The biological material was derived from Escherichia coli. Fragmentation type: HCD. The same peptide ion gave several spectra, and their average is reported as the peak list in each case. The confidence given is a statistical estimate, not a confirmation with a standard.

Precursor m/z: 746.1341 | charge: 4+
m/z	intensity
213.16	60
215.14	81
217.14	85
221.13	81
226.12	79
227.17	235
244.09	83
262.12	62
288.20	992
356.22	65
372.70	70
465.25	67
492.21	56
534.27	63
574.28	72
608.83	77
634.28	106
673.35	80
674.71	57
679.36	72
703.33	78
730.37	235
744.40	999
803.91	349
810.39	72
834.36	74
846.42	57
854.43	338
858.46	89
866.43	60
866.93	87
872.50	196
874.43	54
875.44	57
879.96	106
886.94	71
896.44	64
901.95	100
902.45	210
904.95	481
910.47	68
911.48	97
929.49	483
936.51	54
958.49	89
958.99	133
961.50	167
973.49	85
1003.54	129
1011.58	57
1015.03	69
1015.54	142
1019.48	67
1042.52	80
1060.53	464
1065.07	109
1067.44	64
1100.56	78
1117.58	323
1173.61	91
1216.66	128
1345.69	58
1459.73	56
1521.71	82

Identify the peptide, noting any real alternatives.
LLEAKN[+0.9840]STAMLTTFNEVNMKPIMDLR
Confidence: high

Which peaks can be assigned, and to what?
[(215.14, "int(LT)"), (227.17, "b2"), (244.09, "int(NE)"), (262.12, "int(FN)"), (288.20, "y2"), (356.22, "b3"), (372.70, "y6(2+)"), (465.25, "b9(2+)"), (492.21, "int(TFNE)"), (534.27, "y4"), (608.83, "y10(2+)"), (673.35, "y11(2+)"), (679.36, "b13-H2O(2+)"), (730.37, "y12(2+)"), (744.40, "y6"), (803.91, "y13(2+)"), (854.43, "y14(2+)"), (858.46, "b8"), (872.50, "y7"), (874.43, "b16-H2O(2+)"), (896.44, "y15-NH3(2+)"), (904.95, "y15(2+)"), (911.48, "b9-H2O"), (929.49, "b9"), (961.50, "y16(2+)"), (1003.54, "y8"), (1042.52, "b10-H2O"), (1060.53, "b10"), (1100.56, "y9-NH3"), (1117.58, "y9"), (1173.61, "b11"), (1216.66, "y10"), (1345.69, "y11"), (1459.73, "y12")]